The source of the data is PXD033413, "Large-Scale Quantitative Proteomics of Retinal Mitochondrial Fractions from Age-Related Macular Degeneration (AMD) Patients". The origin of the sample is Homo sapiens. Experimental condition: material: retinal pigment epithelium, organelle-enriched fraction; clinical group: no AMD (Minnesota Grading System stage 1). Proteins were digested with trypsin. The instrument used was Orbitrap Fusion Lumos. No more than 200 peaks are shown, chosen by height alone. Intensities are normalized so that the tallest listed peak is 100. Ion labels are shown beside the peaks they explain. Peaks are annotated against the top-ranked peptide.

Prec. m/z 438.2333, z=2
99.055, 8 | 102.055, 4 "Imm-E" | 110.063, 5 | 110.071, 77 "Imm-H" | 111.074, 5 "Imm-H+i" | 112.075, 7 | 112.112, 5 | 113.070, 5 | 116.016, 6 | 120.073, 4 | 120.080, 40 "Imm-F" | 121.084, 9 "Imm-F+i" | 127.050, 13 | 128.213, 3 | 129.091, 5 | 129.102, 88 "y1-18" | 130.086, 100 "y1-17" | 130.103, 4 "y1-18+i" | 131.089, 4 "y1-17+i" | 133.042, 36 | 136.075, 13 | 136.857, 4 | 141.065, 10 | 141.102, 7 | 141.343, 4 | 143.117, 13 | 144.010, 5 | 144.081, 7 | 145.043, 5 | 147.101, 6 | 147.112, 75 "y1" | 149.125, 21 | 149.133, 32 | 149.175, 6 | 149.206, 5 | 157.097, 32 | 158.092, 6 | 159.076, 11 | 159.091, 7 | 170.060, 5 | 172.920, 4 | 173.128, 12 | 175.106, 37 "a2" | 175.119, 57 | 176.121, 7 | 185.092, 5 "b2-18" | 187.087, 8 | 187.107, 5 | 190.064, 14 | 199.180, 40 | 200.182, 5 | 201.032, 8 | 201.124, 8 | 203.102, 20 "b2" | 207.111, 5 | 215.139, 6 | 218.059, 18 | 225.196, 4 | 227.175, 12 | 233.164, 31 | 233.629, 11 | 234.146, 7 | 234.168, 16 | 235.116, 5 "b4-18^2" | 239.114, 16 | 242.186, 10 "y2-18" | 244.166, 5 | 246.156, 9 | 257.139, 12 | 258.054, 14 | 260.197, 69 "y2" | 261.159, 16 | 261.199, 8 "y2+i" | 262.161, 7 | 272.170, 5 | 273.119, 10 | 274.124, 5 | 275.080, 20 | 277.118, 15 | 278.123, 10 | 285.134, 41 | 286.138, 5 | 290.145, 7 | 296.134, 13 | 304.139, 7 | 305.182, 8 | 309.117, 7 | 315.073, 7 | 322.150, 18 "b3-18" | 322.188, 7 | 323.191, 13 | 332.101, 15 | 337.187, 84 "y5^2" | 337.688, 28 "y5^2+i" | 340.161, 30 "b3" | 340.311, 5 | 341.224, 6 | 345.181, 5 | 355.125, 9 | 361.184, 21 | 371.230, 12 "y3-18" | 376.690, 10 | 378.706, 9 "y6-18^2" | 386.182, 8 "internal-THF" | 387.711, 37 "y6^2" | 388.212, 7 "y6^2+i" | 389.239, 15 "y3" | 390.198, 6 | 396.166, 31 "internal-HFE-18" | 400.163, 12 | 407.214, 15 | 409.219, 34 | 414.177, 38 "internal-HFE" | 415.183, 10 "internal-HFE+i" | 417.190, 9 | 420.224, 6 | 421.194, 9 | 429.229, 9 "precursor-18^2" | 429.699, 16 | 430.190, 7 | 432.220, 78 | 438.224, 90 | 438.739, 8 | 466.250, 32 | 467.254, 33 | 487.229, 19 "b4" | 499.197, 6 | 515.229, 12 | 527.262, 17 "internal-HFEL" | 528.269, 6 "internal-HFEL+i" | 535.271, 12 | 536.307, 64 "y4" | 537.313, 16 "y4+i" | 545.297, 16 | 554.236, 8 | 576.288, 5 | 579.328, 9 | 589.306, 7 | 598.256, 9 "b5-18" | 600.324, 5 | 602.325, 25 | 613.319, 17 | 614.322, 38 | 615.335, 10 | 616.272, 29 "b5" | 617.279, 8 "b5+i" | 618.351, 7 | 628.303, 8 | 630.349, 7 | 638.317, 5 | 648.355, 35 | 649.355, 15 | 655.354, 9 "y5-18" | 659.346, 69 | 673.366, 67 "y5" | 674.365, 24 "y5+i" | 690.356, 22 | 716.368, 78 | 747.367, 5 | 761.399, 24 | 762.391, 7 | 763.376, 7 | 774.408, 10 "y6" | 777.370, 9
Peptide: TTHFELK
Probability correct: 0.99
Modifications: none | Calculated monoisotopic mass: 874.4549 Da | Precursor mass error: -3.2 ppm | Explained intensity: 41% | From protein: GTP:AMP phosphotransferase AK3, mitochondrial (AK3, Q9UIJ7) | Position in protein: 28-34 | Species: Homo sapiens | Neutral mass: 874.452 Da